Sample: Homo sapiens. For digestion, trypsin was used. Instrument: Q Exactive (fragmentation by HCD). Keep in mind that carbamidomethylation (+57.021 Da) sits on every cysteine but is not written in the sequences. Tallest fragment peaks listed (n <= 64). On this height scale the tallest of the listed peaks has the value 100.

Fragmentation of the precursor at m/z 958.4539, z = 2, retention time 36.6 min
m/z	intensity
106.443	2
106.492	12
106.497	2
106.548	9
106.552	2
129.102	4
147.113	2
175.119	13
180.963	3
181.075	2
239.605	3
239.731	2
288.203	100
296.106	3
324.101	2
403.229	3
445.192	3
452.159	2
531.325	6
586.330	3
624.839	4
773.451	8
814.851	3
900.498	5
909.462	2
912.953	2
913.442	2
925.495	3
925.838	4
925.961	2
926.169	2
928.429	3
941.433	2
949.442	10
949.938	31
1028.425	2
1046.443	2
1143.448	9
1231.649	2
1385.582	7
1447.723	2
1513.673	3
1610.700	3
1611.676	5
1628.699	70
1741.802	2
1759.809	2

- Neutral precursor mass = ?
  1914.893 Da, obtained as 2 × (m/z − 1.00728).

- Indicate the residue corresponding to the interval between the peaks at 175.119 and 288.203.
  For a gap of 113.084, the match is leucine or isoleucine (L/I), with residue mass 113.084.

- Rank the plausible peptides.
  #1 CYQSEFGRDLEKDIR (99%)

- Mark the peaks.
  y1: 175.119
y2: 288.203
a2: 296.106
b2: 324.101
y3: 403.229
b3: 452.159
y4: 531.325
y10++: 624.839
y6: 773.451
b13++: 814.851
prec-H2O++: 949.442
prec-NH3++: 949.938
b8: 1028.425
b9: 1143.448
y10-NH3: 1231.649
b11: 1385.582
y12-NH3: 1447.723
b12: 1513.673
b13-H2O: 1610.700
b13-NH3: 1611.676
b13: 1628.699

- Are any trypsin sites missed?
  Missed cleavages: 2; C-terminal to R8 and K12.